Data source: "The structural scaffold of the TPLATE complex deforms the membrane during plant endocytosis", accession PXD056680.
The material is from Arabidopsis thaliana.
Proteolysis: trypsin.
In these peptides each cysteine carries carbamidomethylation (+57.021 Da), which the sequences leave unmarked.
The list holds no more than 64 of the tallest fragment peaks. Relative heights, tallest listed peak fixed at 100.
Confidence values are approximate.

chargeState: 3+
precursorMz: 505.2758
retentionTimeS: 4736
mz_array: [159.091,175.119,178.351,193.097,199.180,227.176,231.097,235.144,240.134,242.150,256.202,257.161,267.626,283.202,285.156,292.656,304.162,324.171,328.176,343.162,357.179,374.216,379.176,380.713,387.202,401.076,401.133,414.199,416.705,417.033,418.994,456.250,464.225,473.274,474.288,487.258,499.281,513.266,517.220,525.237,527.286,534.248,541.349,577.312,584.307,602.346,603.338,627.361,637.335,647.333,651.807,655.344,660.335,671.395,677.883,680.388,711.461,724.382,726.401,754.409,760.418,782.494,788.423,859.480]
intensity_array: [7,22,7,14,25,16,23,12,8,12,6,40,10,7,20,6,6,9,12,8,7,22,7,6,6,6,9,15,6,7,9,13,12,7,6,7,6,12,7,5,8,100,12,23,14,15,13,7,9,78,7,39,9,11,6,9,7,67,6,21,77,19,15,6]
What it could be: {"LQDVQAVLLCAQR": "99%"}
Formula: C64H112N20O20S; Calculated monoisotopic mass: 1512.8082 Da; Error: -1.8 ppm; Intensity explained: 51%; Cleavages seen: 10 of 12; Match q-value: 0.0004; Observed mass: 1512.806 Da
Fragment matches: {"175.12": "y1", "374.22": "y3", "534.25": "y4", "267.63": "y4++", "647.33": "y5", "324.17": "y5++", "760.42": "y6", "380.71": "y6++", "859.48": "y7", "242.15": "b2", "357.18": "b3", "456.25": "b4", "584.31": "b5", "655.34": "b6", "754.41": "b7", "517.22": "y4-NH3", "637.34": "b6-H2O", "499.28": "precursor-H2O+++", "199.18": "LL-CO internal", "227.18": "LL internal", "343.16": "QDV internal", "414.20": "DVQA internal"}